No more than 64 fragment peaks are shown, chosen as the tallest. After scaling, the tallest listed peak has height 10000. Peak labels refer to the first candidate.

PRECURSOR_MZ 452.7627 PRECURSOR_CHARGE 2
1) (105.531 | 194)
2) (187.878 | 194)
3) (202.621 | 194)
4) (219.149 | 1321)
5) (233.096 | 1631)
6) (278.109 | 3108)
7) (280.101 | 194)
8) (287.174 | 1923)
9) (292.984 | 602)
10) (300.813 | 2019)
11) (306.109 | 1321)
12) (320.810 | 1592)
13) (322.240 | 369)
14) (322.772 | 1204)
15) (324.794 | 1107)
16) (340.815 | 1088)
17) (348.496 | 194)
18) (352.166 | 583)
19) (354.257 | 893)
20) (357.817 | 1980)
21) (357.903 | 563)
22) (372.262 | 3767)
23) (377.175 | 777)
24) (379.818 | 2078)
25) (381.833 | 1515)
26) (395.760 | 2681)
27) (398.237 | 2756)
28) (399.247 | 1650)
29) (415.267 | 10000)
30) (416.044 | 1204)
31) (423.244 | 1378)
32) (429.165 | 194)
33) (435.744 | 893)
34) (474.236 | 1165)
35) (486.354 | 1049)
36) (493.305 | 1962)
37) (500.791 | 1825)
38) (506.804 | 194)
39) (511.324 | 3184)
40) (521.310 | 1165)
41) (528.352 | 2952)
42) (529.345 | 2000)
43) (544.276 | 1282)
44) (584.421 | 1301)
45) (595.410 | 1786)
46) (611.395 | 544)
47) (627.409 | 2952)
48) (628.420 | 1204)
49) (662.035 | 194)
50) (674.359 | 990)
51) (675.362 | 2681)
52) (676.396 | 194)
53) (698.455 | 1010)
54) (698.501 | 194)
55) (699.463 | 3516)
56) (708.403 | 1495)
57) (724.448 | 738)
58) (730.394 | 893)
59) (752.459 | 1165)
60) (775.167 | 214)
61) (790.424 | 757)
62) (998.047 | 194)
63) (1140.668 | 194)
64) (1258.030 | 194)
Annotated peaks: none
Putative peptide: unassigned
Observed mass: 903.511 Da

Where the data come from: Proteins were subjected to digestion with trypsin. Acquisition instrument: maXis.